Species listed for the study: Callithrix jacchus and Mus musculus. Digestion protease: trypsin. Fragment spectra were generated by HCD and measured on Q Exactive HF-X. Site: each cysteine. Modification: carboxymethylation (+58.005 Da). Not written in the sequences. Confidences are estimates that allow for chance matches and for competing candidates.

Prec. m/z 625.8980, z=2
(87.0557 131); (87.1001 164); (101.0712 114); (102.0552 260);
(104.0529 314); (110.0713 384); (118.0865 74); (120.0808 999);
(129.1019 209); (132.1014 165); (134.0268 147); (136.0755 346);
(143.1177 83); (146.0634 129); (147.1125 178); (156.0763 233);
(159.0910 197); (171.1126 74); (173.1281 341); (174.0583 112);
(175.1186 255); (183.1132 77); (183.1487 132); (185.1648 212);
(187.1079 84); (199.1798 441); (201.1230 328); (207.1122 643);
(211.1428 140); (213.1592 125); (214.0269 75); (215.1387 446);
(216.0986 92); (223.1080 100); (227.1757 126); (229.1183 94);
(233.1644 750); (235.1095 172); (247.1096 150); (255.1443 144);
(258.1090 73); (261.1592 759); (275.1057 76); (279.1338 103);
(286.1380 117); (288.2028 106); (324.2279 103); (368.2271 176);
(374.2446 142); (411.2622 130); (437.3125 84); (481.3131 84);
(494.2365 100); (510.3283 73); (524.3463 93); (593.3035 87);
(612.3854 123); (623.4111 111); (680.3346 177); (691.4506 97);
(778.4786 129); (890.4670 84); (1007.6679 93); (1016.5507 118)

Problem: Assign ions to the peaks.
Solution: y1 (156.0763), y2 (255.1443), y3 (368.2271), y4 (481.3131), y6 (691.4506), y7 (778.4786), b2 (261.1592), b3 (374.2446), a2 (233.1644), internal PII (324.2279), internal SPII (411.2622), internal PIII (437.3125), Imm-H (110.0713), Imm-F (120.0808)

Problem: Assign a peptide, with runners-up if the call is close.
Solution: IFLVSPIIIVH [almost certain, 99%]

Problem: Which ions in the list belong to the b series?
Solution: b2 and b3.

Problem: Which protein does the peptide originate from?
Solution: Inward rectifier potassium channel 4 (Kcnj4, P52189, Mus musculus), residues 252 to 262; number of other genes with the same peptide: 2.